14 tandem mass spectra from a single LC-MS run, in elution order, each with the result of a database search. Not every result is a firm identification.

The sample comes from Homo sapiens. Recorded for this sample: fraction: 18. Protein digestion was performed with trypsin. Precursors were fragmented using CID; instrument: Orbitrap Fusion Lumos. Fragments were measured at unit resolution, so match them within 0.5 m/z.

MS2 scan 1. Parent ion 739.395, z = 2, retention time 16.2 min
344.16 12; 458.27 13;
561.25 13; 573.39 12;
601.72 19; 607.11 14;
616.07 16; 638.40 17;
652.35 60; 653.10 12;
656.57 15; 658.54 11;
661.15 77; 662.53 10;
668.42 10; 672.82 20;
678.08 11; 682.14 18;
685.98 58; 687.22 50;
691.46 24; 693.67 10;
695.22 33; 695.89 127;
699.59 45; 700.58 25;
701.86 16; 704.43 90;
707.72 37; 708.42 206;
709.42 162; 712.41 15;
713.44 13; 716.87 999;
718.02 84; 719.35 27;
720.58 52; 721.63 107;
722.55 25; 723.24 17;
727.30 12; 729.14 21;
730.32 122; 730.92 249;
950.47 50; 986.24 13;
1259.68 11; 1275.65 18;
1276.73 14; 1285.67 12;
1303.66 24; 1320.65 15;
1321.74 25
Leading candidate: [TMT6plex]-NR[Dimethyl]GAGGFGGGGGTR (confidence 0.90)
Marked peaks:
ion	m/z
b(13)++	652.35
y(8)-NH3	691.46
y(8)	708.42
precursor-H2O++	730.32
y(12)	950.47
b(13)	1303.66

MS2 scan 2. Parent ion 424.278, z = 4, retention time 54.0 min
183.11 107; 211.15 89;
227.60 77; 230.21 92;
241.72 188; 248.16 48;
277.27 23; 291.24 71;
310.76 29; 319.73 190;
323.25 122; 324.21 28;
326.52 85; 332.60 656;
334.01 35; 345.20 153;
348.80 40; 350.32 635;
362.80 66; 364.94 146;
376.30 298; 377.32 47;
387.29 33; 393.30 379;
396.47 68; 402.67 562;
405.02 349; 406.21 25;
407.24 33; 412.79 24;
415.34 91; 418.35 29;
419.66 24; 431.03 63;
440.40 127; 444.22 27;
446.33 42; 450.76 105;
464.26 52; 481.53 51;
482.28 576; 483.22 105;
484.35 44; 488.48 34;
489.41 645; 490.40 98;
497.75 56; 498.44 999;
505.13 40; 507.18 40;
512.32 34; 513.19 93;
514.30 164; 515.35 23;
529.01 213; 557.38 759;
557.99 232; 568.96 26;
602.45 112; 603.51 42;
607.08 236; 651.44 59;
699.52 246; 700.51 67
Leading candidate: [TMT6plex]-N[Deamidated]HVGK[TMT6plex]PLLK[TMT6plex] (confidence 0.99)
Marked peaks:
ion	m/z
b(2)++	241.72
b(4)++	319.73
b(5)+++	332.60
b(1)	345.20
y(4)++	350.32
y(1)	376.30
y(1) isotope	377.32
b(7)+++	402.67
y(7)+++	405.02
y(8)+++	450.76
b(2)-H2O	464.26
b(2)	482.28
b(2) isotope	483.22
y(2)	489.41
y(2) isotope	490.40
b(5)++	498.44
y(5)++	529.01
y(6)++	557.38
y(3)	602.45
y(7)++	607.08
y(4)	699.52
y(4) isotope	700.51

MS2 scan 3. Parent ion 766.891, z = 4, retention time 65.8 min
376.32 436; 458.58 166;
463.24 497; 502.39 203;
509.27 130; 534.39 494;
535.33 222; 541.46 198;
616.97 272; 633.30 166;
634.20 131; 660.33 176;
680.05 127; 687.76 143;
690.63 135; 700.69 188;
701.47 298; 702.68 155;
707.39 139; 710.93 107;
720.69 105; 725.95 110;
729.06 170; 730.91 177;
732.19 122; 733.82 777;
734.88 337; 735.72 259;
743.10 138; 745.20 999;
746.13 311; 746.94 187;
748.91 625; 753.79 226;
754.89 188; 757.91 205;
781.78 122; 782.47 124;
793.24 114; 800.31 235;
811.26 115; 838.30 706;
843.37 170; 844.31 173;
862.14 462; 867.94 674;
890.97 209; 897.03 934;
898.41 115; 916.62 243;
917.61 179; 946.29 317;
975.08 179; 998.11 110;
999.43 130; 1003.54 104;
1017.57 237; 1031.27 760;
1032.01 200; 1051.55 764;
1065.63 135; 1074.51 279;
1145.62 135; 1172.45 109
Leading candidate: [TMT6plex]-ATEETGQAQSGQANC[Carbamidomethyl]QGLSPVSVASK[TMT6plex] isolated at M+1 (confidence 0.90)
Marked peaks:
ion	m/z
y(1)	376.32
y(2)	463.24
y(8)++	502.39
y(3)	534.39
y(3) isotope	535.33
b(4)	660.33
b(13)++	745.20
y(7)	916.62
y(7) isotope	917.61
b(16)++	946.29
y(8)	1003.54
b(8)	1017.57
b(18)++	1031.27
b(19)++	1074.51
b(9)	1145.62

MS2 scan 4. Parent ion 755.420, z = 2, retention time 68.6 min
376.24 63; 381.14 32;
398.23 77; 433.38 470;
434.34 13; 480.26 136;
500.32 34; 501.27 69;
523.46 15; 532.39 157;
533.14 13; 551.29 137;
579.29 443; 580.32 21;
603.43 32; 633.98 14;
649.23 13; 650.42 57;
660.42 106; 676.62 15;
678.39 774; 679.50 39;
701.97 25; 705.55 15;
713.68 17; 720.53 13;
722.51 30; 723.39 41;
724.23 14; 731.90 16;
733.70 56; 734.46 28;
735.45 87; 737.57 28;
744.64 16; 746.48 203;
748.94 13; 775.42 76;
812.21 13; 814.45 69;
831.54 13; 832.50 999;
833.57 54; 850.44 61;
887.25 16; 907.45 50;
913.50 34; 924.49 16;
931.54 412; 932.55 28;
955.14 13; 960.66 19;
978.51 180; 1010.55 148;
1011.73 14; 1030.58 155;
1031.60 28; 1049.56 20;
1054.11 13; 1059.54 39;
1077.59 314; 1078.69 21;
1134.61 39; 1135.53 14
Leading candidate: [TMT6plex]-C[Trioxidation]VVVGDGAVGK[TMT6plex] (confidence 0.90)
Marked peaks:
ion	m/z
y(1)	376.24
b(1)	381.14
y(2)	433.38
y(2) isotope	434.34
b(2)	480.26
y(3)	532.39
a(3)	551.29
b(3)	579.29
b(3) isotope	580.32
y(4)	603.43
a(4)	650.42
y(5) or b(4)-H2O	660.42
b(4)	678.39
b(4) isotope	679.50
b(5)	735.45
precursor-H2O++	746.48
y(6)	775.42
y(7)-H2O	814.45
y(7)	832.50
y(7) isotope	833.57
b(6)	850.44
b(7)	907.45
y(8)-H2O	913.50
y(8)	931.54
y(8) isotope	932.55
b(8)	978.51
y(9)	1030.58
y(9) isotope	1031.60
a(9)	1049.56
b(9)-H2O	1059.54
b(9)	1077.59
b(9) isotope	1078.69
b(10)	1134.61
b(10) isotope	1135.53

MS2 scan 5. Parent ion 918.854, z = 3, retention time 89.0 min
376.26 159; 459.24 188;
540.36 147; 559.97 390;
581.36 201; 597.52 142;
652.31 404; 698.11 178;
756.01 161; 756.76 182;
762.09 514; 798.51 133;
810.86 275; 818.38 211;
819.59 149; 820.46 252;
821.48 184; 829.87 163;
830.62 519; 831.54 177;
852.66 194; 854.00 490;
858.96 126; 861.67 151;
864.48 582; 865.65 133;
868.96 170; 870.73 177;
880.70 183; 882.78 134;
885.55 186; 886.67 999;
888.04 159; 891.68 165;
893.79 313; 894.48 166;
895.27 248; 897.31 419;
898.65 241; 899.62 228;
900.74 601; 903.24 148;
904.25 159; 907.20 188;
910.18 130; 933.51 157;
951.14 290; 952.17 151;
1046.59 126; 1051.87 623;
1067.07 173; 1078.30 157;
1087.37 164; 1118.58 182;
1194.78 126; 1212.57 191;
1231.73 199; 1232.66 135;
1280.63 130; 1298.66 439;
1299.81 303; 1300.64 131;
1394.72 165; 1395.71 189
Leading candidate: [TMT6plex]-TYSAPAINAIQGGSFESPK[TMT6plex]K[TMT6plex] isolated at M+1 (confidence 0.99)
Marked peaks:
ion	m/z
y(1)	376.26
b(9)++	559.97
b(3)	581.36
y(6)++	597.52
b(4)	652.31
y(9)++	698.11
y(10)++	762.09
y(11)++	818.38
b(6)	820.46
y(3)	830.62
y(3) isotope	831.54
y(12)++	854.00
b(16)-H2O++	910.18
b(7)	933.51
y(5)	1046.59
y(16)++	1051.87
y(17)-H2O++	1078.30
y(17)++	1087.37
b(9)	1118.58
b(10)	1231.73
b(10) isotope	1232.66
y(9)	1394.72

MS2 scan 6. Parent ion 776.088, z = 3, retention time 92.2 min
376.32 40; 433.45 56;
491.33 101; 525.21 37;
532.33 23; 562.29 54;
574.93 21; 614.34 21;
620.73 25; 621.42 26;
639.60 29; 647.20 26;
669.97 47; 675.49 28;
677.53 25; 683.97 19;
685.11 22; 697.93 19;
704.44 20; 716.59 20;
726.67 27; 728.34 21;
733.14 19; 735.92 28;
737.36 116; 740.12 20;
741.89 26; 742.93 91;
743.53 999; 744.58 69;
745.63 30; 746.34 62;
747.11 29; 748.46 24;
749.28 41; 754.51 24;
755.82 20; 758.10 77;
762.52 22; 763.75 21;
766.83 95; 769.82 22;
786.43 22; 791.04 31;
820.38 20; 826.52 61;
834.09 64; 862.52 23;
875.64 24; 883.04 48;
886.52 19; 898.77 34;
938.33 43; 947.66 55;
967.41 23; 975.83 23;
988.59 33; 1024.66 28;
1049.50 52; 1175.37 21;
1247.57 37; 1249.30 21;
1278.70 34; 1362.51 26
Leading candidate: [TMT6plex]-K[TMT6plex]LPS[Phospho]DSGDLEALEGK[TMT6plex] (confidence 0.85); [TMT6plex]-K[TMT6plex]LPSDS[Phospho]GDLEALEGK[TMT6plex] (confidence 0.05)
Too few site-determining ions to place the modification firmly.
Marked peaks, assuming the first:
ion	m/z
y(1)	376.32
b(5)-H3PO4++	491.33
y(3)	562.29
b(8)-H3PO4++	620.73
b(8)++	669.97
y(4)	675.49
b(9)-H3PO4++	677.53
b(10)-H3PO4++	741.89
precursor-H3PO4+++	743.53
y(5)	746.34
b(10)++	791.04
b(11)++	826.52
b(12)-H3PO4++	834.09
y(6)	875.64
b(12)++	883.04
b(13)-H3PO4++	898.77
y(7)	988.59
y(10)	1247.57

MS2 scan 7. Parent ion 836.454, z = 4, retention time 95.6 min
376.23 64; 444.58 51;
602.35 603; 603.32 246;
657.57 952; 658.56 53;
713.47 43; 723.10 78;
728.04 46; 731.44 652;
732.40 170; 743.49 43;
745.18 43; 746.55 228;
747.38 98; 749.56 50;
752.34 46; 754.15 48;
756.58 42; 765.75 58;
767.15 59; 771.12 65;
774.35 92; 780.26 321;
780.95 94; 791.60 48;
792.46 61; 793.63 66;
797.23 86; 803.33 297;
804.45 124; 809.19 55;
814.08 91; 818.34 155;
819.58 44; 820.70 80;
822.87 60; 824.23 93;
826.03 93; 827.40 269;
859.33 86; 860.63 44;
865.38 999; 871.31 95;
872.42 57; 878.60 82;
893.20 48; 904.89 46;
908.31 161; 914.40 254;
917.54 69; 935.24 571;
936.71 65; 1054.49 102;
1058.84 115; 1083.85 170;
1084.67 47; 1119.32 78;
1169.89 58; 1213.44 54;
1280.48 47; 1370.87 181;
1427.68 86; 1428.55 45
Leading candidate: [TMT6plex]-GVSEAAVLK[TMT6plex]PSEELPAEATSSVEPEK[TMT6plex] isolated at M+1 (confidence 0.90)
Marked peaks:
ion	m/z
y(1)	376.23
y(3) or b(4)	602.35
b(9)++	657.57
y(4)-H2O	713.47
y(4)	731.44
y(4) isotope	732.40
b(11)++	749.56
b(12)++	814.08
b(13)++	878.60
y(6)	917.54
b(14)++	935.24
b(17)++	1083.85
b(18)++	1119.32
b(19)++	1169.89
b(20)++	1213.44
y(22)++ or b(23)++	1370.87

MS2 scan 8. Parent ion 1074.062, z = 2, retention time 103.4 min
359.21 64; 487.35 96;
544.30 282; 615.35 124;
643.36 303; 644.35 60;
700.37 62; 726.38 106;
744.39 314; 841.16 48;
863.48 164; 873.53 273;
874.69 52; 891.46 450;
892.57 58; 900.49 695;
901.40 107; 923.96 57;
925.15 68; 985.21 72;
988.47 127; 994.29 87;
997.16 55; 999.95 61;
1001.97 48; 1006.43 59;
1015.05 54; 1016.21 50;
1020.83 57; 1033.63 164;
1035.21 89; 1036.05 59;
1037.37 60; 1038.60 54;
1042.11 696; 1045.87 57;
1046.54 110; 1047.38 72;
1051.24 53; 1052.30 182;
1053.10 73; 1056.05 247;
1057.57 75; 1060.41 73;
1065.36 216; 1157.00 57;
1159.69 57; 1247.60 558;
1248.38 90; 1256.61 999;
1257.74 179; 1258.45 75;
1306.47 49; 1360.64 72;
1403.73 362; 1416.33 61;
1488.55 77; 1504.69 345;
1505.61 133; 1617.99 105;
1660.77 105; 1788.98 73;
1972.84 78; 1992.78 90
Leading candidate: [TMT6plex]-EQGVTFPSGDIQEQ[Deamidated]LIR (confidence 0.90)
Marked peaks:
ion	m/z
b(1)	359.21
b(2)	487.35
b(3)	544.30
a(4)	615.35
b(4)	643.36
b(4) isotope	644.35
b(5)-H2O	726.38
b(5)	744.39
a(6)	863.48
b(6)-H2O	873.53
b(6)-H2O isotope	874.69
b(6)	891.46
b(6) isotope	892.57
y(7)	900.49
y(7) isotope	901.40
b(7)	988.47
b(8)-H2O	1057.57
precursor-H2O++	1065.36
y(10)	1159.69
b(10)	1247.60
y(11)	1256.61
y(11) isotope	1257.74
b(11)	1360.64
y(12)	1403.73
y(13)	1504.69
y(13) isotope	1505.61
y(15)	1660.77
y(16)	1788.98
b(16)	1972.84

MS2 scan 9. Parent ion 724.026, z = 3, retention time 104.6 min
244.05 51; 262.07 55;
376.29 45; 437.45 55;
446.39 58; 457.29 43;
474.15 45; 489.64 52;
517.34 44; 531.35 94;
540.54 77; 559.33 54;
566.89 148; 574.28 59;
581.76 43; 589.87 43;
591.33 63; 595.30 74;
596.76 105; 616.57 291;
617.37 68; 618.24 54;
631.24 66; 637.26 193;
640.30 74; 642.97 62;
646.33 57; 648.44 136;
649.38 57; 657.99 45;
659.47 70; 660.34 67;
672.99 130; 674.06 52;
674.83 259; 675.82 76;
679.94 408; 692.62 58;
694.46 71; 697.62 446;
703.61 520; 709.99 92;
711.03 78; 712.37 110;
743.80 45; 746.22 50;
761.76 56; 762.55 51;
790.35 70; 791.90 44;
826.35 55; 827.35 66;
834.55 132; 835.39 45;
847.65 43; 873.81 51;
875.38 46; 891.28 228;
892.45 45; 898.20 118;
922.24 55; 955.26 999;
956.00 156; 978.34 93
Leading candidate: [TMT6plex]-IC[Carbamidomethyl]DQISDAVLDAHLQQD (confidence 0.90)
Marked peaks:
ion	m/z
y(2)-H2O	244.05
y(2)	262.07
b(7)++	531.35
b(8)++	566.89
b(9)++	616.57
y(5)	640.30
b(10)++	672.99
b(4)	746.22
y(7)	826.35
y(15)++ or b(13)++	834.55
b(14)++	891.28
b(15)++	955.26

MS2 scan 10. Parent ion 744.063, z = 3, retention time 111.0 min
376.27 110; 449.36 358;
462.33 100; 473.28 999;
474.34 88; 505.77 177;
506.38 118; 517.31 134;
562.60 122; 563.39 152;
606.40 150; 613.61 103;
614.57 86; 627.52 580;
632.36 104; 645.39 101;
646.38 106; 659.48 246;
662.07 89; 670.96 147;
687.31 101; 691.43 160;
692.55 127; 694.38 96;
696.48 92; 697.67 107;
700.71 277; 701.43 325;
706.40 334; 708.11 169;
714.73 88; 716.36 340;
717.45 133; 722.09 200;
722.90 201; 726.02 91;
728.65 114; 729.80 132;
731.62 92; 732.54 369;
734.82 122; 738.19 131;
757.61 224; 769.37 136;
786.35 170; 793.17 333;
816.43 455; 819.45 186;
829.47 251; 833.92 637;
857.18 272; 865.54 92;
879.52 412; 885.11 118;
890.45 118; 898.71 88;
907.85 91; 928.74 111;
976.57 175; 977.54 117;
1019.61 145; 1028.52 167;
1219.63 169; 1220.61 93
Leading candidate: [TMT6plex]-DLSSHQLN[Deamidated]EFLAQTLQR (confidence 0.65); [TMT6plex]-DLSSHQ[Deamidated]LNEFLAQTLQR (confidence 0.20); [TMT6plex]-DLSSHQLNEFLAQTLQR isolated at M+1 (confidence 0.10)
Marked peaks, assuming the first:
ion	m/z
b(6)++	449.36
b(7)++	505.77
y(4)	517.31
b(8)++	563.39
b(4)	632.36
y(5)	645.39
b(10)++	701.43
y(6)	716.36
y(6) isotope	717.45
y(12)++	731.62
precursor-H2O+++	738.19
b(5)	769.37
b(12)++	793.17
y(7)	829.47
b(6)-H2O	879.52
b(14)++	907.85
y(8)	976.57
y(8) isotope	977.54
b(16)++	1028.52

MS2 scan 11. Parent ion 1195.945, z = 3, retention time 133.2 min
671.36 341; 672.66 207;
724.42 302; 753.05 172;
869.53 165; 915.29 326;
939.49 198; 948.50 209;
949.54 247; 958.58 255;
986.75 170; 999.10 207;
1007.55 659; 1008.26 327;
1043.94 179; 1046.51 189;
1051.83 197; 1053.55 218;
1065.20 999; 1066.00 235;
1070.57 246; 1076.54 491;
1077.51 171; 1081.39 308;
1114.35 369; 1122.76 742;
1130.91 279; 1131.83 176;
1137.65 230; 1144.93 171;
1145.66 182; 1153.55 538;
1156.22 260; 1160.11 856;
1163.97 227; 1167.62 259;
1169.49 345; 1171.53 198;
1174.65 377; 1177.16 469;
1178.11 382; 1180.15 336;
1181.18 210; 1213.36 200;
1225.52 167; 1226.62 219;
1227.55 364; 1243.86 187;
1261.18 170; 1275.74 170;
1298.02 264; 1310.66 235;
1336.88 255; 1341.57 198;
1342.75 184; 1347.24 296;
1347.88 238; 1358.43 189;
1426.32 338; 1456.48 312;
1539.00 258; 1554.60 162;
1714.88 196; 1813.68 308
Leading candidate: [TMT6plex]-DLEFTIYDDDDVSPFLEGLEERPQRK[TMT6plex] isolated at M+1 (confidence 0.90)
Marked peaks:
ion	m/z
y(9)++ or b(9)++	671.36
b(6)	948.50
y(15)++	1007.55
y(16)++	1065.20
y(17)++ or b(17)++	1122.76
y(7)	1171.53
y(18)++	1180.15
b(8)	1226.62
b(21)++	1336.88
b(9)	1341.57
b(9) isotope	1342.75
y(22)++	1426.32
b(10)	1456.48

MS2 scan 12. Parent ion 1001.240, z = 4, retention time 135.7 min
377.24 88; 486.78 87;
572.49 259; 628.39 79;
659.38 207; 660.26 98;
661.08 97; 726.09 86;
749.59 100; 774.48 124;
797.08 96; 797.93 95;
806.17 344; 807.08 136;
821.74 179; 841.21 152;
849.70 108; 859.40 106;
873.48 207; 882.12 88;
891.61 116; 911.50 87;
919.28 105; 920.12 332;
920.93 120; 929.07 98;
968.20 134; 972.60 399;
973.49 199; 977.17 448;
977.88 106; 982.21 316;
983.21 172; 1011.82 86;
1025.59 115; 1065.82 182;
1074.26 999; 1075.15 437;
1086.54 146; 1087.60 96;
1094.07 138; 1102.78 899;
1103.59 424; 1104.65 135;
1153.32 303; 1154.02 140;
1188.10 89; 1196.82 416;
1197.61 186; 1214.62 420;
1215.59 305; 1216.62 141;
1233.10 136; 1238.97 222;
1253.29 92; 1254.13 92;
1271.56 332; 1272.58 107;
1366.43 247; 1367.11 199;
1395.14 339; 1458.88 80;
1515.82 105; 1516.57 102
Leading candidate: [TMT6plex]-FPGDQVVNGAGPELSTGPSPGS[Phospho]PTLDIDQSIEQLNR (confidence 0.65); [TMT6plex]-FPGDQVVNGAGPELSTGPS[Phospho]PGSPTLDIDQSIEQLNR (confidence 0.20)
Too few site-determining ions to place the modification firmly.
Marked peaks, assuming the first:
ion	m/z
b(1)	377.24
b(4)-H2O	628.39
y(5)	659.38
y(5) isotope	660.26
b(5)	774.48
b(14)++	806.17
y(7)	859.40
b(6)	873.48
b(18)-H2O++	968.20
b(7)	972.60
b(7) isotope	973.49
y(17)++	982.21
y(18)++	1025.59
y(19)++	1074.26
b(8)	1086.54
b(8) isotope	1087.60
y(20)++ or y(9)	1102.78
y(21)++	1153.32
y(22)++	1196.82
b(10)	1214.62
y(23)++	1253.29
b(11)	1271.56
b(11) isotope	1272.58
y(25)++	1366.43
y(26)++	1395.14
y(28)++	1458.88
y(29)++	1515.82

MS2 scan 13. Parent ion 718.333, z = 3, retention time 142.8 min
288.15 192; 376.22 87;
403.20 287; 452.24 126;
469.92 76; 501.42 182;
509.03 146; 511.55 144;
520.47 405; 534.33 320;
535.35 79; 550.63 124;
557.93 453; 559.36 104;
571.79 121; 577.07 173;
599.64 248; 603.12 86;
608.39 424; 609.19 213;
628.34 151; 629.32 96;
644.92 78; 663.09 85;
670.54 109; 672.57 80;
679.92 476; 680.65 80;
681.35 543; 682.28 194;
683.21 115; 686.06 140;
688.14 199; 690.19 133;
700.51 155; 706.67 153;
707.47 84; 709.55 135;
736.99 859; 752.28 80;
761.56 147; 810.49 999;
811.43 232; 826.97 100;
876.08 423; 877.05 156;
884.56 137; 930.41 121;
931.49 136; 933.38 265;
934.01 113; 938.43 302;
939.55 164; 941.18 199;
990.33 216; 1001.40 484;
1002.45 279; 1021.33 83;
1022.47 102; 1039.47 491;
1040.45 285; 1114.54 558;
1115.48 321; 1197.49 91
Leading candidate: [TMT6plex]-MLS[Phospho]SSDAITQEFMDLR (confidence 0.40); [TMT6plex]-MLSS[Phospho]SDAITQEFMDLR (confidence 0.35); [TMT6plex]-MLSSS[Phospho]DAITQEFMDLR (confidence 0.20)
Too few site-determining ions to place the modification firmly.
Marked peaks, assuming the first:
ion	m/z
y(2)	288.15
y(3)	403.20
y(7)++	469.92
b(8)-H3PO4++	509.03
y(8)++	520.47
y(4)	534.33
y(4) isotope	535.35
b(8)++	557.93
b(9)-H3PO4++	559.36
y(9)++	577.07
b(9)++	608.39
b(10)++	672.57
y(5)	681.35
y(5) isotope	682.28
precursor-H3PO4+++	686.06
b(11)-H3PO4++	688.14
b(11)++	736.99
b(12)-H3PO4++	761.56
b(12)++ or y(6)	810.49
b(13)-H3PO4++	826.97
b(13)++	876.08
b(14)-H3PO4++	884.56
b(6)	930.41
b(14)++	933.38
y(7)	938.43
y(7) isotope	939.55
b(15)-H3PO4++	941.18
b(7)	1001.40
b(7) isotope	1002.45
y(8)-NH3	1022.47
y(8)	1039.47
y(8) isotope	1040.45
b(8)	1114.54
b(8) isotope	1115.48

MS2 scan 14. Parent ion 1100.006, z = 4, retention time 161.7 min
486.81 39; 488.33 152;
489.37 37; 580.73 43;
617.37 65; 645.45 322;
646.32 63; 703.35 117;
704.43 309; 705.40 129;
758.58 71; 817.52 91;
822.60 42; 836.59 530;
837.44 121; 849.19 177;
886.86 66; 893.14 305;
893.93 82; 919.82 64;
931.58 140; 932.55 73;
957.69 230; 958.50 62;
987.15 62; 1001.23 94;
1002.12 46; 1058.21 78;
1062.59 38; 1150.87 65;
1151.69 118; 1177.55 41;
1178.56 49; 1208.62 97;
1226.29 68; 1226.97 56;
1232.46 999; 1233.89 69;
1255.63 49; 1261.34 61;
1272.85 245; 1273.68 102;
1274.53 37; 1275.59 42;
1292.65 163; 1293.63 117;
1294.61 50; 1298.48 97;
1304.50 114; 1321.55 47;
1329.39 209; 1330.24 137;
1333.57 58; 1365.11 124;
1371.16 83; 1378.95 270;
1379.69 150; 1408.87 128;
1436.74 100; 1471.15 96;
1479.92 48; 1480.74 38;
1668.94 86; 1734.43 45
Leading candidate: [TMT6plex]-SRDN[Deamidated]GPDGMEPEGVIESNWNEIVDSFDDMNLSESLLR (confidence 0.95)
Marked peaks:
ion	m/z
b(7)++	486.81
y(4)	488.33
y(4) isotope	489.37
y(5)	617.37
b(10)++	645.45
b(4)	703.35
y(6)	704.43
y(6) isotope	705.40
b(12)++	758.58
y(7)	817.52
b(14)++	836.59
b(15)++	893.14
y(8)	931.58
y(8) isotope	932.55
b(16)++	957.69
b(17)++	1001.23
b(18)++	1058.21
y(9)	1062.59
y(10)	1177.55
b(21)++	1272.85
y(11)-NH3	1275.59
y(11)	1292.65
y(11) isotope	1293.63
b(22)++	1329.39
b(23)++	1378.95
b(25)-NH3++ or b(25)-H2O++	1471.15
b(25)++	1479.92